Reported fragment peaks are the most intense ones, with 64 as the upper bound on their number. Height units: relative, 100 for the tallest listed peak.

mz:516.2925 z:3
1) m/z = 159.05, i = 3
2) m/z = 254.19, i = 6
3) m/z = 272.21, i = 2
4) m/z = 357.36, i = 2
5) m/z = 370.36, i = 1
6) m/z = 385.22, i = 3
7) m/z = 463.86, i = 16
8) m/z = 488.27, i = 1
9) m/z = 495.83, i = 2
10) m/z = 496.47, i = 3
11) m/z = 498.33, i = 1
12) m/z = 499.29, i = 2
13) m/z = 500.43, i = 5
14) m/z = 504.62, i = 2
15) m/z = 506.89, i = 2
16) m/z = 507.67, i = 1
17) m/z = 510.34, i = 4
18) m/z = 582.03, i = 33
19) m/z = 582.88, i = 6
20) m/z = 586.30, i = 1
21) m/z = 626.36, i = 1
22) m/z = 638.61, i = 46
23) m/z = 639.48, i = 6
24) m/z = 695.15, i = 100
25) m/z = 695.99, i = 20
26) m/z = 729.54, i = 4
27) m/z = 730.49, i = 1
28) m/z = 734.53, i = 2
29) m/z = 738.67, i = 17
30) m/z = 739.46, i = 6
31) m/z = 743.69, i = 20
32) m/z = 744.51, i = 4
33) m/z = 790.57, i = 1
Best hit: ASLLYFILNDLHK (very high)
Mods: none; Calculated monoisotopic mass: 1545.8555 Da; Error: +0.1 ppm; Share of listed intensity explained: 73%; Bonds covered: 5 of 12; Measured neutral mass: 1545.856 Da; Residues whose order the peaks leave open: F6-K13
Peak identities:
mz,ion
159.05,b2
254.19,b3-H2O
272.21,b3
385.22,b4
463.86,y11^3+
500.43,y8^2+
582.03,y9^2+
638.61,y10^2+
695.15,y11^2+
729.54,y12-H2O^2+
738.67,y12^2+

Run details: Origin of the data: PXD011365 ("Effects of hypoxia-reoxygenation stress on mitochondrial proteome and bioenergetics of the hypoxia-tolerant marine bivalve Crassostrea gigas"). The sample under study is from Magallana gigas. Recorded for this sample: material: gill mitochondria; extract: phosphoprotein-enriched mitochondrial proteins. Protease used: trypsin. Low-resolution MS/MS; allow 0.5 m/z on fragment masses.